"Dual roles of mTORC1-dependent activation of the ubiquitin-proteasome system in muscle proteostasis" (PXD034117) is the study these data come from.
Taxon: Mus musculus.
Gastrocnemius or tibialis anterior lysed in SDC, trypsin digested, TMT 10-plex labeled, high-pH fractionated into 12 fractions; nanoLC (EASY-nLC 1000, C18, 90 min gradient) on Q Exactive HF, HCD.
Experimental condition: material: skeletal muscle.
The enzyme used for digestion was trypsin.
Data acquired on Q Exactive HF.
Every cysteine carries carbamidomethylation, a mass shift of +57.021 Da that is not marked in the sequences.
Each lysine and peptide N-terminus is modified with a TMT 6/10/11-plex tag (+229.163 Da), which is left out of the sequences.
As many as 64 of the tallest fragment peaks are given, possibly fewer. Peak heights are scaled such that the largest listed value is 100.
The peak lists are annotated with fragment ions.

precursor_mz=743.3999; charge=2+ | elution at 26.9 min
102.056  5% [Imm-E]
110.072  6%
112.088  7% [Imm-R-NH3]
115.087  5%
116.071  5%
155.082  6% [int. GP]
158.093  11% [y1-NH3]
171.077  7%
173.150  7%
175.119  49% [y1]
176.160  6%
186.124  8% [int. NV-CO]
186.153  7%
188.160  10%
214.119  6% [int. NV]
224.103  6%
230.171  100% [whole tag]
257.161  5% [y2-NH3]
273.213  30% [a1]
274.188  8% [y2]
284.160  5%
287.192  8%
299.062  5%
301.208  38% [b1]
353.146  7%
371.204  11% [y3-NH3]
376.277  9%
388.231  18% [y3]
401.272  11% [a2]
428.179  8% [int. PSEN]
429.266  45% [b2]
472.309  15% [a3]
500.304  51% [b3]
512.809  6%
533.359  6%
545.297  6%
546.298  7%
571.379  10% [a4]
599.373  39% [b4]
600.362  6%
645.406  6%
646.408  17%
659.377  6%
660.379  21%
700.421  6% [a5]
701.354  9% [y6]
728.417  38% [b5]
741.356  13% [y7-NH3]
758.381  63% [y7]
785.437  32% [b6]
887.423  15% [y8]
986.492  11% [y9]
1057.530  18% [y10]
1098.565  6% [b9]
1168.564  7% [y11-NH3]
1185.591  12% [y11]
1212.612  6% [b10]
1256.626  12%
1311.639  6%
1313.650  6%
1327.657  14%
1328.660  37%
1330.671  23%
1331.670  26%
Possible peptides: {"AQAVEGPSENVR": 0.99}
Chemical formula: C59[13C]4H105N18[15N]O22
Precursor error: +4.5 ppm
Matched intensity: 71%
Cleavages seen: 9 of 11
Source protein: Cytochrome b-c1 complex subunit 1, mitochondrial (Uqcrc1, Q9CZ13)
Location: 198-209
Taxon: Mus musculus
Neutral mass: 1484.785 Da
Peptide ends: one end was not made by the enzyme